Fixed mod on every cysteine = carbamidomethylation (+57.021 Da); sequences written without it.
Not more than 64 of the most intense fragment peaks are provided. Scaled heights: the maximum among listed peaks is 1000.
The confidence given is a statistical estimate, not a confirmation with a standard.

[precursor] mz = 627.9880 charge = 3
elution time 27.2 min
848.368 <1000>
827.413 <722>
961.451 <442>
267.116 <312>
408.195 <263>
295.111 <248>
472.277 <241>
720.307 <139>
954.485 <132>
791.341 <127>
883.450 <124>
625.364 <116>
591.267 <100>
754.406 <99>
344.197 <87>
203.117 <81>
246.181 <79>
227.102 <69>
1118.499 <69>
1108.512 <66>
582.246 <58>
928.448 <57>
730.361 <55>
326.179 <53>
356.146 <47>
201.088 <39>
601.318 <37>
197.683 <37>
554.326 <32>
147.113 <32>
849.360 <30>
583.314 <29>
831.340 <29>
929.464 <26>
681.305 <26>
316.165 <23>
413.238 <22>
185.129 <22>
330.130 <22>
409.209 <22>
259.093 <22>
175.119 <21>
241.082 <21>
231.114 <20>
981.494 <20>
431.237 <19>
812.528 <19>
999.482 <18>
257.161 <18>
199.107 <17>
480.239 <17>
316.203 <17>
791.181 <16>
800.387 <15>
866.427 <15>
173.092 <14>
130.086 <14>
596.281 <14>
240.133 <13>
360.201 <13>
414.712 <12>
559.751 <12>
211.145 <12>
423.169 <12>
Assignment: KQSPLAEEATPEEPEVK [near certain, 99%]
PTMs: none
Elemental formula: C81H132N20O31
Calculated mass: 1880.9367 Da
Error: +2.9 ppm
Intensity explained: 38%
Bonds covered: 13 of 16
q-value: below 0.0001
Source protein: Uncharacterized protein (SMACR_08204, A0A8S8ZES2)
Position in protein: 256-272
Species: Sordaria macrospora
Marked peaks: {"130.086": "y1-NH3+", "147.113": "y1+", "240.133": "b2-NH3+", "246.181": "y2+", "257.161": "b2+", "316.203": "a3+", "326.179": "b3-H2O+", "330.130": "internal AEE", "344.197": "b3+", "356.146": "internal PEE", "472.277": "y4+", "554.326": "b5+", "583.314": "y5-H2O+", "601.318": "y5+", "625.364": "b6+", "681.305": "internal PEEPEV", "730.361": "y6+", "754.406": "b7+", "827.413": "y7+", "866.427": "b8-NH3+", "883.450": "b8+", "928.448": "y8+", "954.485": "b9+", "981.494": "y9-H2O+", "999.482": "y9+"}
Another precursor seems to contribute: M[Oxidation]FIGAECAGQR, 2+, precursor 628.28. Ions: y1+ 175.119, b2+ 295.111, y3+ 360.201, b3+ 408.195, y4+ 431.237, y5+ 591.267, y6+ 720.307, y7+ 791.341, y8+ 848.368, y9+ 961.451, y10+ 1108.512

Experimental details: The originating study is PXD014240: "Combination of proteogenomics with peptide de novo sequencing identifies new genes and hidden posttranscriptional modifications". Source species: Sordaria macrospora. Experimental condition: strain: R19027 (wild type); genotype: wild type; genome: PRJNA391581; material: mycelium; time: 7 days; medium: BMM liquid medium; method: trypsin digestion, pH 8. The sample was digested using trypsin.